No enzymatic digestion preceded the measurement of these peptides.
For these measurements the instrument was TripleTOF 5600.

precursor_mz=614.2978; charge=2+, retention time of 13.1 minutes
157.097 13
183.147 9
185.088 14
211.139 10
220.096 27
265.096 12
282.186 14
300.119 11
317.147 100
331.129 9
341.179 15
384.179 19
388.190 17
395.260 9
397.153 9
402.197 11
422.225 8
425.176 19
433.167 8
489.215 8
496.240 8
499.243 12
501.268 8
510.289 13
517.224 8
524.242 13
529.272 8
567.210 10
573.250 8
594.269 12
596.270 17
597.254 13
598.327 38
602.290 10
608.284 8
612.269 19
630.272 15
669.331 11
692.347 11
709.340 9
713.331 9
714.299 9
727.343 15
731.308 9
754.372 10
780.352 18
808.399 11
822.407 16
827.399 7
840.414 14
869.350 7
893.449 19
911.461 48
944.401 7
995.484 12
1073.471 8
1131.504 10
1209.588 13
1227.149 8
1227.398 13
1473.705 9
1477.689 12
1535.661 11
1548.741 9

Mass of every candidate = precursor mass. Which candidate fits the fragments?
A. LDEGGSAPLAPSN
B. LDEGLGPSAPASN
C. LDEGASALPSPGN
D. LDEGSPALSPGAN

LDEGGSAPLAPSN, labeled A. Per candidate, the matched b and y ions number 9 for A, 3 for B, 1 for C and 0 for D.

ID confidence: 0.99
What each peak is: 220.096: y2 | 282.186: int(APL) | 300.119: y3-NH3 | 317.147: y3 | 331.129: int(EGGS) | 388.190: y4 | 501.268: y5 | 598.327: y6 | 602.290: a7 | 612.269: b7-H2O | 630.272: b7 | 709.340: b8-H2O | 727.343: b8 | 822.407: b9-H2O | 840.414: b9 | 893.449: b10-H2O | 911.461: b10